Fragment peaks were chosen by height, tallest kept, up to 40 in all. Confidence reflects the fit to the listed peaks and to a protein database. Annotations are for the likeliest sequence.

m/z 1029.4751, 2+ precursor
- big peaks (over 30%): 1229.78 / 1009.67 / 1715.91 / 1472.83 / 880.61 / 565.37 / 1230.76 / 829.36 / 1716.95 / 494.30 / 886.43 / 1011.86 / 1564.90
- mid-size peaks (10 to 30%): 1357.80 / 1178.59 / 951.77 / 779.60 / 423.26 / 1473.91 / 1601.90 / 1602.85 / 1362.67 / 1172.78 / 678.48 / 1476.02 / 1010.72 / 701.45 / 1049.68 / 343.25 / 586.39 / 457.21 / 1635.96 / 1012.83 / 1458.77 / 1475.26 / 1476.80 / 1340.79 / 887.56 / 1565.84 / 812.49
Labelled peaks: {"b2": 343.25, "y3": 423.26, "b3": 457.21, "y4": 494.30, "y5": 565.37, "b4": 586.39, "y6": 678.48, "b5": 701.45, "y7": 779.60, "b6-NH3": 812.49, "b6": 829.36, "y8": 880.61, "b7": 886.43, "b7 iso1": 887.56, "y16^2+": 951.77, "y9": 1009.67, "y9 iso1": 1010.72, "b8": 1049.68, "y10": 1172.78, "b9": 1178.59, "y11": 1229.78, "y11 iso1": 1230.76, "y12-NH3": 1340.79, "y12": 1357.80, "b11-H2O": 1362.67, "y13": 1472.83, "y13 iso1": 1473.91, "b13": 1564.90, "b13 iso1": 1565.84, "y14": 1601.90, "y14 iso1": 1602.85, "b14": 1635.96, "y15": 1715.91, "y15 iso1": 1716.95}
Matches: {"[+57.0215]-VWNEDQGYETTLAAFEK": "fair, 80%"}
Precursor neutral mass: 2056.936 Da

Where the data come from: The sample is from Bacillus subtilis subsp. subtilis str. 168. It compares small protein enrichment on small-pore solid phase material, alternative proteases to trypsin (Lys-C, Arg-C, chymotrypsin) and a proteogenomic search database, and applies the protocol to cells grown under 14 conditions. Sample conditions: strain: 168 trp+; material: cells; extract: trypsin digest; method: LTQ Orbitrap Elite, CID. Digestion protease: trypsin. The peptide ions were fragmented by CID. Expect fragment mass errors of up to 0.5 m/z.